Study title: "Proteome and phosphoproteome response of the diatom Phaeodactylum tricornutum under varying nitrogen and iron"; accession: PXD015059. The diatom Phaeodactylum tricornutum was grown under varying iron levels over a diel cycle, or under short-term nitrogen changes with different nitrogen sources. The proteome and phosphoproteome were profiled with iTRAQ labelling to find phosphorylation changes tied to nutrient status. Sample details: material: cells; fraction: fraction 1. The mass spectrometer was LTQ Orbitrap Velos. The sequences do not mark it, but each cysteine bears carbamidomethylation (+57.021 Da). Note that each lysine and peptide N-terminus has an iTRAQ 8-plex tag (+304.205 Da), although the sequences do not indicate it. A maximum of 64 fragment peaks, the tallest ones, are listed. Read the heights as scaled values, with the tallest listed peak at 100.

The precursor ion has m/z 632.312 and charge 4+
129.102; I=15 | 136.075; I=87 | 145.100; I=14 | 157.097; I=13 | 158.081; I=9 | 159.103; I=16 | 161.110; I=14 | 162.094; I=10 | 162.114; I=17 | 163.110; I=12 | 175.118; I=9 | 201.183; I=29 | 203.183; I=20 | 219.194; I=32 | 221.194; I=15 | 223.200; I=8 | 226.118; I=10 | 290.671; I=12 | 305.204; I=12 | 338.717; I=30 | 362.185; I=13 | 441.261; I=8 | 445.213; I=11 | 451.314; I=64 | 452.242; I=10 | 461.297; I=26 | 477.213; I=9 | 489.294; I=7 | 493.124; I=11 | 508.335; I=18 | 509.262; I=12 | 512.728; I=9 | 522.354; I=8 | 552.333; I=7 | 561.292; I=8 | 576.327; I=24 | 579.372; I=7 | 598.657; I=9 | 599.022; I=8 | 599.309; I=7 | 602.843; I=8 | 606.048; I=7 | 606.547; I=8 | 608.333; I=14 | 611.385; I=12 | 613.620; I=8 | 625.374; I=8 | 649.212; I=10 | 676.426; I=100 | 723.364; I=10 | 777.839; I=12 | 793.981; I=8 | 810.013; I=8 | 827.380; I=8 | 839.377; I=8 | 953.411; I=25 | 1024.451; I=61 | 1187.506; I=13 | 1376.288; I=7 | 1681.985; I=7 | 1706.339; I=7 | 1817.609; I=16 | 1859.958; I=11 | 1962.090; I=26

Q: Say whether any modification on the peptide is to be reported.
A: Yes, list oxidation on M4 and oxidation on M15.

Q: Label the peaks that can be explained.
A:
451.314 → y1 +K
579.372 → y2 +Q
676.426 → y3 +P
338.717 → y3++
461.297 → b2 +GV
576.327 → b3 +D
723.364 → b4 +M(+15.99)
953.411 → b6 +DD
1024.451 → b7 +A
1187.506 → b8 +Y
226.118 → int(PQ)
445.213 → int(SLM(+15.99)P)
493.124 → int(DM(+15.99)DD)
136.075 → Y immonium

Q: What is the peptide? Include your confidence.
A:
  GVDM(+15.99)DDAYATGSSLM(+15.99)PQK, probability 99%